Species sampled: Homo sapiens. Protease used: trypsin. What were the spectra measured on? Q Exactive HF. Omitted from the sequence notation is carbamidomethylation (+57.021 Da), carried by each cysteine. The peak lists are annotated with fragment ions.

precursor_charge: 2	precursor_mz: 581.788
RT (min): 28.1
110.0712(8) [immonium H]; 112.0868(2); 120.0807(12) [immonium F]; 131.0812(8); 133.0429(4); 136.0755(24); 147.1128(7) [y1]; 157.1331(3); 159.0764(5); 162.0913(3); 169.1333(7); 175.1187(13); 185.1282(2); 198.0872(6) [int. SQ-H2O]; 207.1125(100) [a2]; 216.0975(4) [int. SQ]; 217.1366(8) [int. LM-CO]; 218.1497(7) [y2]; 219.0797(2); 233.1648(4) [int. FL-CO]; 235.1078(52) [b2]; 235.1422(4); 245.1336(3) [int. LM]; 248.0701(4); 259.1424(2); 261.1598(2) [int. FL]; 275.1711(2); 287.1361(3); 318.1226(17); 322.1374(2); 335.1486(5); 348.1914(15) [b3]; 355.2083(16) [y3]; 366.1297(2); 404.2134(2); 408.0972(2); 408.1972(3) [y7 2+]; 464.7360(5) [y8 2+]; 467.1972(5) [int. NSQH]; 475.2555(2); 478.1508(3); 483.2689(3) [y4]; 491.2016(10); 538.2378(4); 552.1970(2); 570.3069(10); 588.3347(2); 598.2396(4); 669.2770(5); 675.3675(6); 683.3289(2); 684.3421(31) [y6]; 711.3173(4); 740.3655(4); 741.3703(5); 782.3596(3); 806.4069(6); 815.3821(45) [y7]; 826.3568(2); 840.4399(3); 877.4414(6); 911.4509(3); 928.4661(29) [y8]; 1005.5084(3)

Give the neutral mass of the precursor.
Result 1161.561 Da; calc: (m/z − 1.00728) × 2.

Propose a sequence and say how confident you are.
SFLMNSQHAK
Estimated confidence: 0.99
Close rivals: none close

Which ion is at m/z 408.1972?
The peak at m/z 408.1972 belongs to y7 2+, i.e. the last 7 residues (MNSQHAK), charge 2+.